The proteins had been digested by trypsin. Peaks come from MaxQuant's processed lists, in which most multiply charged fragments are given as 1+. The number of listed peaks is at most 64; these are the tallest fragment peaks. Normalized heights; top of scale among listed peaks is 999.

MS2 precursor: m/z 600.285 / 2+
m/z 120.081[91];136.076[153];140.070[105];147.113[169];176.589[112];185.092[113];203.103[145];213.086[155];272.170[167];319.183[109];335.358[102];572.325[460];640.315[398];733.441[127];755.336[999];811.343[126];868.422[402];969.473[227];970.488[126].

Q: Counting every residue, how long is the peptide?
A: Length: 10 residues.

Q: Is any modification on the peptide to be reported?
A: No reportable modification.

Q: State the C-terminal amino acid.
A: K (lysine).

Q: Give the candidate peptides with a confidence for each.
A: ETTLDFTNMK, 0.99

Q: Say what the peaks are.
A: y1 +K 147.113, y5 640.315, y6 +D 755.336, y7 +L 868.422, y8 +T 969.473, b2-H2O 213.086, a2 203.103, immonium F 120.081

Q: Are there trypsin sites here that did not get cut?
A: No, none.

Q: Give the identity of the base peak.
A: The signal at m/z 755.336 corresponds to y6, namely the last 6 residues (DFTNMK), charge 1+.